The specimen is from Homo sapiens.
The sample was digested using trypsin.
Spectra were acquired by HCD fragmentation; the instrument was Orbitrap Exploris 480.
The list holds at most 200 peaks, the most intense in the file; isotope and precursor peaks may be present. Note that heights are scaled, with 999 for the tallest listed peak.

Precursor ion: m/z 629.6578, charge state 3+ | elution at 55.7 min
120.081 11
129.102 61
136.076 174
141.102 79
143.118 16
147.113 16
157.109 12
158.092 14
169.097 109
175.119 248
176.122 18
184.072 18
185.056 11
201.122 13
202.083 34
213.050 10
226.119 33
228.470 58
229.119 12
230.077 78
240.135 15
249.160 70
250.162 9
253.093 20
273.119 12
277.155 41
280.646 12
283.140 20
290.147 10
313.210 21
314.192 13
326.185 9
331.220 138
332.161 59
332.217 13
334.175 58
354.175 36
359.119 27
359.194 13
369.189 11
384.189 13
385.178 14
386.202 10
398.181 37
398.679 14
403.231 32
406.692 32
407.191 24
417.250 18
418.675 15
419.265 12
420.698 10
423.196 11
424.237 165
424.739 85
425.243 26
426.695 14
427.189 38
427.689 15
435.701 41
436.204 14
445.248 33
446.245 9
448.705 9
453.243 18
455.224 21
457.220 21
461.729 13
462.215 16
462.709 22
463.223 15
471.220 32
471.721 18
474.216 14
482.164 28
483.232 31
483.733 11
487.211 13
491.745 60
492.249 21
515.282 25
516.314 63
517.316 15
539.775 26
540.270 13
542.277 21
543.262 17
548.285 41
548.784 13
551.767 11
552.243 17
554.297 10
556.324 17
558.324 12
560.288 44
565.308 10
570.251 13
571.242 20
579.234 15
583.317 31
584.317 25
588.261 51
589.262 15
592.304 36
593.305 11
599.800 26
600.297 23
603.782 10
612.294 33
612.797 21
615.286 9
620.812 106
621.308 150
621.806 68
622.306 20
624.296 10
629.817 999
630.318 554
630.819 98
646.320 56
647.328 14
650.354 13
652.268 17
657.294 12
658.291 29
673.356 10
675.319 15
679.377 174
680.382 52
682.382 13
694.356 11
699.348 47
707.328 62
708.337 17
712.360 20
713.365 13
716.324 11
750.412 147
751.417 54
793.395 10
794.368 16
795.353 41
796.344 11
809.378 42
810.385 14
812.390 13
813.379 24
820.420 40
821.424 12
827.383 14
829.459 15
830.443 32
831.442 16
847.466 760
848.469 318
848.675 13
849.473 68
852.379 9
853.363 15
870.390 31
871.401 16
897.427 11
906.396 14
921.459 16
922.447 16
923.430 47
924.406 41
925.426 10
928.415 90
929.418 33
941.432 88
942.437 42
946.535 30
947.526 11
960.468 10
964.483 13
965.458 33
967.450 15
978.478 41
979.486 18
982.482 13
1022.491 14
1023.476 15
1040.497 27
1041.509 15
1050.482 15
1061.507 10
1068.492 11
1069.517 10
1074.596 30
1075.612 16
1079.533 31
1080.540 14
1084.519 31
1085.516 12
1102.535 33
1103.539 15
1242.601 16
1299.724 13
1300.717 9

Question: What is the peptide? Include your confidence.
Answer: NDEKTPQGAVPAYLLDR - 99%

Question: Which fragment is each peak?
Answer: y1 at 175.119; y2 at 290.147; y3 at 403.231; y4 at 516.314; y5 at 679.377; y6 at 750.412; y7 at 847.466; y7++ at 424.237; y8 at 946.535; y10 at 1074.596; y12++ at 650.354; b2 at 230.077; b3 at 359.119; b4 at 487.211; b5 at 588.261; b7 at 813.379; b8 at 870.390; b8++ at 435.701; b9 at 941.432; b9++ at 471.220; b10 at 1040.497; y1-H2O at 157.109; y1-NH3 at 158.092; y2-NH3 at 273.119; y3-NH3 at 386.202; y7-NH3 at 830.443; b2-NH3 at 213.050; b5-H2O at 570.251; b7-NH3 at 796.344; b7-H2O++ at 398.181; b8-H2O at 852.379; b8-NH3 at 853.363; b8-H2O++ at 426.695; b8-NH3++ at 427.189; b9-H2O at 923.430; b9-NH3 at 924.406; b9-H2O++ at 462.215; b9-NH3++ at 462.709; b10-H2O at 1022.491; b10-NH3 at 1023.476; a2 at 202.083; int. PA-CO at 141.102; int. PA at 169.097; int. LD-CO at 201.122; int. PQ at 226.119; int. LD at 229.119; int. YL-CO at 249.160; int. YL at 277.155; int. PQG at 283.140; int. PAY at 332.161; int. PQGA at 354.175; int. EKT at 359.194; int. TPQG at 384.189; int. PAYL at 445.248; int. PQGAV at 453.243; int. DEKT at 474.216; int. PAYLLD at 673.356; imm Y at 136.076; y1 iso1 at 176.122; int. YL-CO iso1 at 250.162; b7-H2O++ iso1 at 398.679; y7++ iso1 at 424.739; y7++ iso2 at 425.243; b8-NH3++ iso1 at 427.689; b8++ iso1 at 436.204; b9++ iso1 at 471.721; y4 iso1 at 517.316; b5 iso1 at 589.262; y5 iso1 at 680.382; y6 iso1 at 751.417; y7-NH3 iso1 at 831.442; y7 iso1 at 848.469; y7 iso2 at 849.473; b8 iso1 at 871.401; b9 iso1 at 942.437; b10 iso1 at 1041.509

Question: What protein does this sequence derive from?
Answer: Ribosome biogenesis protein NSA2 homolog (NSA2, O95478), residues 77 to 93.